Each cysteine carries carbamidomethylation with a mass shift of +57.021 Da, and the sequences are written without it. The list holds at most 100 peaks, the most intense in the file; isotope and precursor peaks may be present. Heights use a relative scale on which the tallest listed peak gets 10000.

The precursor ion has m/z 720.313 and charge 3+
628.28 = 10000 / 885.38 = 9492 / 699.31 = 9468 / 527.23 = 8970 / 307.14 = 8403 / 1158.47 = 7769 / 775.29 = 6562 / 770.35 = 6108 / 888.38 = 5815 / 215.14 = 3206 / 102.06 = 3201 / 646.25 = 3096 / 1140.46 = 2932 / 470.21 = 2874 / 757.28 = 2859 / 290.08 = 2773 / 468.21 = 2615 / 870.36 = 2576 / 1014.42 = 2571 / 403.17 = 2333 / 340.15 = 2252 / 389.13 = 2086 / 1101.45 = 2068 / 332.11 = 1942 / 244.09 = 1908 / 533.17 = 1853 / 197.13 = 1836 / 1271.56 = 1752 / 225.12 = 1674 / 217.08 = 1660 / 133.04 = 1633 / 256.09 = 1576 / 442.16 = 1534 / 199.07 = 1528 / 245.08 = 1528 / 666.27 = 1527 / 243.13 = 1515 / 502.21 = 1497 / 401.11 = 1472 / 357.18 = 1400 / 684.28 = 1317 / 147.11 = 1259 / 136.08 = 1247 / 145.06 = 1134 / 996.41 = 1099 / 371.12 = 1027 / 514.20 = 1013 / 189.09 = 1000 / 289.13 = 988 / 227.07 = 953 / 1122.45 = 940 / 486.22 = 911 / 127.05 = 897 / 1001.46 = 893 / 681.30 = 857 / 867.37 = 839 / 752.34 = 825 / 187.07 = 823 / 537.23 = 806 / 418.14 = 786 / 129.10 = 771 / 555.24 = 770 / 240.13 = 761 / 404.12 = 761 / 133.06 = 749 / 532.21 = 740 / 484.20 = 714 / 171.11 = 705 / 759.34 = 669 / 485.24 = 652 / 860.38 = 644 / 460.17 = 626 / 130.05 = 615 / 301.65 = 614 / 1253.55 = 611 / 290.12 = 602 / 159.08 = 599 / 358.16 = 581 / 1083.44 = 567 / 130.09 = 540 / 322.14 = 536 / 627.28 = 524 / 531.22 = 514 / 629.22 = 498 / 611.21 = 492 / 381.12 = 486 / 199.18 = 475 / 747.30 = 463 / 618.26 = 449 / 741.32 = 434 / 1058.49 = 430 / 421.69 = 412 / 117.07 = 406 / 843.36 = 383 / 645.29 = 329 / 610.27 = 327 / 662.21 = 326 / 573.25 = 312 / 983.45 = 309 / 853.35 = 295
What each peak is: [(147.11, "y1"), (307.14, "y2"), (470.21, "y3"), (527.23, "y4"), (628.28, "y5"), (699.31, "y6"), (770.35, "y7"), (885.38, "y8"), (1014.42, "y9"), (1101.45, "y10"), (1158.47, "y11"), (1271.56, "y12"), (243.13, "b2"), (358.16, "b3"), (486.22, "b4"), (646.25, "b5"), (775.29, "b6"), (888.38, "b7"), (1001.46, "b8"), (1058.49, "b9"), (129.10, "y1-18"), (130.09, "y1-17"), (289.13, "y2-18"), (290.12, "y2-17"), (610.27, "y5-18"), (681.30, "y6-18"), (752.34, "y7-18"), (867.37, "y8-18"), (996.41, "y9-18"), (1083.44, "y10-18"), (1140.46, "y11-18"), (1253.55, "y12-18"), (627.28, "y12-18^2+"), (225.12, "b2-18"), (340.15, "b3-18"), (468.21, "b4-18"), (629.22, "b5-17"), (757.28, "b6-18"), (870.36, "b7-18"), (983.45, "b8-18"), (102.06, "a1"), (215.14, "a2"), (618.26, "a5"), (747.30, "a6"), (860.38, "a7"), (117.07, "internal GS-28"), (127.05, "internal GS-18"), (145.06, "internal GS"), (159.08, "internal TG"), (171.11, "internal LG"), (187.07, "internal DA"), (189.09, "internal SE-28"), (199.07, "internal SE-18"), (217.08, "internal SE"), (227.07, "internal ED-18"), (244.09, "internal DQ"), (245.08, "internal ED"), (290.08, "internal CE"), (322.14, "internal TGY"), (332.11, "internal SED"), (357.18, "internal LDQ"), (381.12, "internal GYC"), (389.13, "internal GSED"), (403.17, "internal CEI"), (404.12, "internal DQC"), (418.14, "internal QCE"), (531.22, "internal QCEI"), (533.17, "internal DQCE"), (133.04, "Imm-C(cam)"), (136.08, "Imm-Y")]
Putative IDs:
  ELDQCEILGSEDAATGYCK - almost certain
Modifications: only the fixed ones
Elemental formula: C88H139N23O36S2
Theoretical neutral mass: 2157.9195 Da
Bonds covered: 17 of 18
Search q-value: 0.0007
From protein: Fetuin-B (fetub.L, A0A1L8GA27)
Location: 220-238
Taxon: Xenopus laevis
Order taken from the database: E1-L2

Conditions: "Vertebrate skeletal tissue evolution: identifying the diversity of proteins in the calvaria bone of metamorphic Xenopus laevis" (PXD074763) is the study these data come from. Species: Xenopus laevis. The sample: material: calvaria bone (frontoparietal); time: stage NF60 (metamorphic tadpole). The protease used was trypsin. Mass spectrometer: Q Exactive HF-X. The peak lists were processed by MaxQuant, which moves fragments of known charge to their 1+ m/z.